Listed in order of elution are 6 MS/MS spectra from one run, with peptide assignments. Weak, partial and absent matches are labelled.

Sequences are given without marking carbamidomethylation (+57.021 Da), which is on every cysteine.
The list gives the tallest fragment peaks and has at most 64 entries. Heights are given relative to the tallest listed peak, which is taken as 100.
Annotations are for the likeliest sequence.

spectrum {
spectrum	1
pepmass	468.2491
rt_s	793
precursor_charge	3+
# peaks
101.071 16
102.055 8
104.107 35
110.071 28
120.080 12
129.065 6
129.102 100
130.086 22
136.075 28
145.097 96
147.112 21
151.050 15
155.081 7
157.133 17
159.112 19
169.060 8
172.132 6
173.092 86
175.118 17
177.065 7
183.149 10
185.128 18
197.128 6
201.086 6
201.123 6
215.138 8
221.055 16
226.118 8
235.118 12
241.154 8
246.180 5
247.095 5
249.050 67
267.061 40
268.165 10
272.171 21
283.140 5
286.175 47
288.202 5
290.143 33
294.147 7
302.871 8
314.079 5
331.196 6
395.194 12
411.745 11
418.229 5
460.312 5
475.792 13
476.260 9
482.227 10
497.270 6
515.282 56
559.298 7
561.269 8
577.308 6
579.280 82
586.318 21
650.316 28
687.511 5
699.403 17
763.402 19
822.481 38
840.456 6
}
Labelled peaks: [(110.071, "immonium H"), (129.102, "y1-18"), (130.086, "y1-17"), (147.112, "y1"), (226.118, "internal-PGA"), (246.180, "y2"), (249.050, "b2-18"), (267.061, "b2"), (411.745, "y8^2"), (460.312, "y4"), (475.792, "y9^2"), (476.260, "internal-PGAHL"), (577.308, "internal-PGAHLT"), (579.280, "b11^2"), (822.481, "y8")]
Peptide matches:
* EDSVKPGAHLTVK + a sodium ion in place of a proton (+21.982 Da) (site open) (90%)

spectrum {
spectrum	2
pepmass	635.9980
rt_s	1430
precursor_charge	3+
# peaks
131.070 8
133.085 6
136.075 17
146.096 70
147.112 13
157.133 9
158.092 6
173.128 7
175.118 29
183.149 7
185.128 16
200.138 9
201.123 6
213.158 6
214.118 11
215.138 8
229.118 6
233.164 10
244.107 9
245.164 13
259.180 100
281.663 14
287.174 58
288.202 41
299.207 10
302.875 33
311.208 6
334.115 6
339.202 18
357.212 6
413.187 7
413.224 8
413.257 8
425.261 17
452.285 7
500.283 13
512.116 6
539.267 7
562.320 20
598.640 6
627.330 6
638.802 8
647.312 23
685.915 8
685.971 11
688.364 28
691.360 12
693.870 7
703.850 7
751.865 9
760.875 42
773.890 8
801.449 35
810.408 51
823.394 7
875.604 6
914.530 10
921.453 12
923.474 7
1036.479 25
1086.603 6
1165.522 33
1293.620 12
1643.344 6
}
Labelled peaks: [(158.092, "y1-17"), (175.118, "y1"), (214.118, "internal-VGG"), (259.180, "a2"), (281.663, "y4^2"), (287.174, "b2"), (288.202, "y2"), (299.207, "internal-GIK"), (425.261, "y3"), (500.283, "b5"), (562.320, "y4"), (638.802, "y10-17^2"), (647.312, "y10^2"), (691.360, "y5"), (703.850, "y11^2"), (751.865, "y13-18^2"), (760.875, "y13^2"), (810.408, "y14^2"), (921.453, "y7"), (1036.479, "y8"), (1165.522, "y9"), (1293.620, "y10")]
Peptide matches:
* [+26.0157]-IFVGGIKEDTEEHHLR (45%)
* [+26.0157]-LFVGGIKEDTEEHHLR (45%)
The I/L forms fit the peaks equally well.

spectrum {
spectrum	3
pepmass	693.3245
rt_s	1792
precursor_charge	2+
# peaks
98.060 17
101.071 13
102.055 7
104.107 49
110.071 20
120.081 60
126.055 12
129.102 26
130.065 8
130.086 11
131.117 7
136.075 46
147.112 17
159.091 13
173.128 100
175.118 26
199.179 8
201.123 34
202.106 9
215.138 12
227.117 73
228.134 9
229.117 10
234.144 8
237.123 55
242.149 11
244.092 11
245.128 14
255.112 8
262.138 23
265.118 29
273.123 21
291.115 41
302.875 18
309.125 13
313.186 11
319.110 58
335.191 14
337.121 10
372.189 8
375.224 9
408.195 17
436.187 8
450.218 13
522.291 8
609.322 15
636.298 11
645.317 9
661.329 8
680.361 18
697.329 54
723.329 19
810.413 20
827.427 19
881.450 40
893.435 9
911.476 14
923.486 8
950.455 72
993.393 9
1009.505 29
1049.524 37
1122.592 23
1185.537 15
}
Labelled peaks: [(120.081, "immonium F"), (129.102, "y1-18"), (130.086, "y1-17"), (147.112, "y1"), (159.091, "immonium W"), (228.134, "internal-GGL"), (234.144, "y2"), (273.123, "b2-64"), (309.125, "a2"), (319.110, "b2-18"), (335.191, "y3"), (337.121, "b2"), (372.189, "b3-64"), (408.195, "a3"), (436.187, "b3"), (450.218, "y4"), (636.298, "y5"), (723.329, "y6"), (893.435, "y8"), (950.455, "y9"), (1049.524, "y10")]
Peptide matches:
* [+42.0106]-M[+15.9949]FVGGLSWDTSK (75%)

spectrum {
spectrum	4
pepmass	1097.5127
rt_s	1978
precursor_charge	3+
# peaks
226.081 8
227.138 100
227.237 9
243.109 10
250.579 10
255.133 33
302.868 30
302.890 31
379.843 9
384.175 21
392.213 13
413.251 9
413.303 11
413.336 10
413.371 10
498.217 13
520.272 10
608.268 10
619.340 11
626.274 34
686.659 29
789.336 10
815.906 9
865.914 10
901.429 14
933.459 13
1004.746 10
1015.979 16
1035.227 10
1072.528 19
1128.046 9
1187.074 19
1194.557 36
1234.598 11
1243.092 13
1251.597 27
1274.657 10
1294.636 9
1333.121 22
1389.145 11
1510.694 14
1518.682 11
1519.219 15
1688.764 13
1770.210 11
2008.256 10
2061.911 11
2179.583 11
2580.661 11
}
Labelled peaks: [(227.138, "a2"), (243.109, "internal-NQ"), (255.133, "b2"), (384.175, "b3"), (392.213, "y4"), (498.217, "b4"), (520.272, "y5"), (608.268, "b5-18"), (619.340, "y6"), (626.274, "b5"), (789.336, "b6"), (901.429, "y17^2"), (933.459, "y9"), (1015.979, "y19^2"), (1072.528, "y20^2"), (1128.046, "y21-17^2"), (1187.074, "y22^2"), (1194.557, "y12"), (1243.092, "y23-17^2"), (1251.597, "y23^2"), (1333.121, "y24^2"), (1688.764, "y16")]
Peptide matches:
* [+26.0157]-DIENQYETQITQIEHEVSSSGQEVQSSAK (90%)
Matched intensity: 58%

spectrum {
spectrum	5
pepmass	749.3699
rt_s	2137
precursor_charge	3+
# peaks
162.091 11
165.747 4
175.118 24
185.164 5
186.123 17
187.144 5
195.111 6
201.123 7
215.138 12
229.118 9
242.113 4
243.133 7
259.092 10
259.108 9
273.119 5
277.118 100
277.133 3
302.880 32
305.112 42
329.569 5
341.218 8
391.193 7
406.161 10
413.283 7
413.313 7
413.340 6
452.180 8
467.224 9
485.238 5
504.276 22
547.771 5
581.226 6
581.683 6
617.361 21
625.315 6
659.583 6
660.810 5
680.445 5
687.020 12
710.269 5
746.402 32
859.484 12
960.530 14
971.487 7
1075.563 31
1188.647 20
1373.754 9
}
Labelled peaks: [(175.118, "y1"), (186.123, "internal-GK"), (187.144, "internal-TI-28"), (201.123, "internal-ID-28"), (215.138, "internal-TI"), (229.118, "internal-ID"), (243.133, "internal-IE"), (259.092, "internal-EE"), (273.119, "y2-17"), (277.118, "a2"), (305.112, "b2"), (391.193, "y3"), (406.161, "internal-FEE"), (452.180, "b3"), (504.276, "y4"), (581.226, "b4"), (617.361, "y5"), (710.269, "b5"), (746.402, "y6"), (859.484, "y7"), (960.530, "y8"), (971.487, "y16^2"), (1075.563, "y9"), (1188.647, "y10"), (1373.754, "y12")]
Peptide matches:
* [+26.0157]-DYFEEYGKIDTIEIITDR (90%)
Matched intensity: 73%

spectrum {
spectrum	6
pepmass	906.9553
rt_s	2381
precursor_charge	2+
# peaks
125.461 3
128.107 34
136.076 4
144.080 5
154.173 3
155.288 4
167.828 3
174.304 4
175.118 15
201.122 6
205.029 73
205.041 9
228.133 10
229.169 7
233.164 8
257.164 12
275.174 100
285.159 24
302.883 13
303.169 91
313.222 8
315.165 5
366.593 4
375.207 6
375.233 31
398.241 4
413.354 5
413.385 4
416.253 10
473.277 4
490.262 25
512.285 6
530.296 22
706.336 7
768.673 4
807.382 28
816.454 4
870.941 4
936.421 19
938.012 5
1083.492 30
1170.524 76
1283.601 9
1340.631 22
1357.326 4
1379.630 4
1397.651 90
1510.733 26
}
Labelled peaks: [(128.107, "a1"), (175.118, "y1"), (201.122, "internal-LS"), (228.133, "internal-IGG"), (275.174, "a2"), (285.159, "b2-18"), (303.169, "b2"), (315.165, "internal-GGLS"), (375.233, "y3"), (398.241, "b3-18"), (416.253, "b3"), (473.277, "b4"), (490.262, "y4"), (512.285, "b5-18"), (530.296, "b5"), (706.336, "y6"), (807.382, "y7"), (936.421, "y8"), (1083.492, "y9"), (1170.524, "y10"), (1283.601, "y11"), (1340.631, "y12"), (1379.630, "y13-18"), (1397.651, "y13"), (1510.733, "y14")]
Peptide matches:
* [+42.0106]-LFIGGLSFETTDDSLR (70%)

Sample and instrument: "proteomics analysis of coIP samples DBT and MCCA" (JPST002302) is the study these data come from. Material from Mus musculus was analysed. Sample conditions: treatment: anti-MCCA antibody pull-down. Digestion: trypsin. Instrument: Q Exactive, HCD.